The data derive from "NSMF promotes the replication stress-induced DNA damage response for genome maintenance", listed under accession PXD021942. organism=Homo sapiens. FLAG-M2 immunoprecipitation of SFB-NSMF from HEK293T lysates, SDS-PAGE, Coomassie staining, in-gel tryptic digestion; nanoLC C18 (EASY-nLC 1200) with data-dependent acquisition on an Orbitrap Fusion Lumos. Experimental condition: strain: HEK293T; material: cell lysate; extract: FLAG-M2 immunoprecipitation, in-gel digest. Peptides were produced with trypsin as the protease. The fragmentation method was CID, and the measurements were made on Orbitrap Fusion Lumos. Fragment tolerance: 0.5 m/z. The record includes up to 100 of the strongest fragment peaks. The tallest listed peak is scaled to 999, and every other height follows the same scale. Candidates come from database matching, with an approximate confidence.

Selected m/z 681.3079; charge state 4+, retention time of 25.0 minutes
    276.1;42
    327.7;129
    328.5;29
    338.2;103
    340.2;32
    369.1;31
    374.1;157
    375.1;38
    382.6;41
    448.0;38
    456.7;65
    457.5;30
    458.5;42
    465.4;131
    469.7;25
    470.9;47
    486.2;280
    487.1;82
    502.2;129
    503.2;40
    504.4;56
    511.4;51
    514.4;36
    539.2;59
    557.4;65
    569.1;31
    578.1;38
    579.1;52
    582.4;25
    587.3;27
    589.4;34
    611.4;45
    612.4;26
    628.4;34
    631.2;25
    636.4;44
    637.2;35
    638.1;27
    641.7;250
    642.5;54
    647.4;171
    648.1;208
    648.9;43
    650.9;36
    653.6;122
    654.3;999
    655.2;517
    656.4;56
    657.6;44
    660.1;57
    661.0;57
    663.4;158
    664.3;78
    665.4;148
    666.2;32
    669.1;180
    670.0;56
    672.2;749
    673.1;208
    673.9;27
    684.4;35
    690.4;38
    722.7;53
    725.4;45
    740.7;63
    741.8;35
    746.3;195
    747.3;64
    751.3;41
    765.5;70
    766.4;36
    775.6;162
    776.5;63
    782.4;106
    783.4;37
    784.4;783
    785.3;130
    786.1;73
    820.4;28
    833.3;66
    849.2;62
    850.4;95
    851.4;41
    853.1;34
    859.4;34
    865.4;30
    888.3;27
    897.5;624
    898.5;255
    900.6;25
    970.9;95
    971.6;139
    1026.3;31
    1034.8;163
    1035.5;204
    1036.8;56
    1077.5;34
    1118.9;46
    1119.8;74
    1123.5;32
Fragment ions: y(6)^2+ (327.7); y(8)^2+ (465.4); y(4) (486.2); y(4) isotope (487.1); y(5) (557.4); y(6) (654.3); y(6) isotope (655.2); y(7) (782.4); y(7) isotope (783.4); b(16)^2+ (784.4); b(18)^2+ (897.5); b(19)^2+ (970.9); b(20)^2+ (1034.8)
Rank 1: GADHLLADAYSGHDGSPEM[+15.9949]QPAPQNK (0.99)
Modifications: oxidation on M19; Theoretical neutral mass: 2721.2089 Da; Matched intensity: 37%; Bond coverage: 6 of 25; Organism: Homo sapiens; Neutral mass: 2721.202 Da; Specificity: one end was not made by the enzyme